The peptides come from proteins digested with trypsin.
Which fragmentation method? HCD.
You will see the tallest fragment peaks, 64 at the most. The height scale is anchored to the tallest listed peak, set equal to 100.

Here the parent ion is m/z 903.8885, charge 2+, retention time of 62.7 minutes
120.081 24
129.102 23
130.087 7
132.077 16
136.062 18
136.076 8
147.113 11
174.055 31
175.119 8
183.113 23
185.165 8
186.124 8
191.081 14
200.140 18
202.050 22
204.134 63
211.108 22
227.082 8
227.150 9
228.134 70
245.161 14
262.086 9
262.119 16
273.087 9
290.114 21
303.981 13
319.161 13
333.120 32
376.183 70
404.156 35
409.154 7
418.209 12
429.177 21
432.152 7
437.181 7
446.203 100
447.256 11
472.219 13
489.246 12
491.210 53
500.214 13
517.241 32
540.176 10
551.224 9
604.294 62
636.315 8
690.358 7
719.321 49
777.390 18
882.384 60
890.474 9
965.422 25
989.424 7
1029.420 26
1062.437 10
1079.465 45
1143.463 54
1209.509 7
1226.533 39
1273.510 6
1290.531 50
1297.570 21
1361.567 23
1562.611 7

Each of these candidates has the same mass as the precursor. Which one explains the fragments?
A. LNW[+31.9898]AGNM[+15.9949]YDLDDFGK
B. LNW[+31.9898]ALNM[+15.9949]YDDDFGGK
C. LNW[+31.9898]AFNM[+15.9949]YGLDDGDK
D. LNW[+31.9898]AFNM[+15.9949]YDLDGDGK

Answer: D
Matched fragment ions of the b and y series: 8 for A, 7 for B, 11 for C and 15 for D.

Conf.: 0.90
Assignments: F immonium 120.08 | y1-H2O 129.10 | y1-NH3 130.09 | Y immonium 136.08 | y1 147.11 | y2-H2O 186.12 | a2 200.14 | y2 204.13 | b2-NH3 211.11 | b2 228.13 | internal NM[+15.9949] 262.09 | internal FN 262.12 | internal W[+31.9898]A 290.11 | y3 319.16 | internal NW[+31.9898] 333.12 | y4 376.18 | internal NW[+31.9898]A 404.16 | internal FNM[+15.9949] 409.15 | a3 418.21 | b3-NH3 429.18 | internal W[+31.9898]AF 437.18 | b3 446.20 | a4 489.25 | y5 491.21 | b4-NH3 500.21 | b4 517.24 | internal NM[+15.9949]YD 540.18 | internal NW[+31.9898]AF 551.22 | y6 604.29 | y7 719.32 | y8 882.38 | y9-CH4SO 965.42 | y9 1029.42 | y10-CH4SO 1079.47 | y10 1143.46 | y11-CH4SO 1226.53 | y11-NH3 1273.51 | y11 1290.53 | y12-CH4SO 1297.57 | y12 1361.57 | y13-NH3 1562.61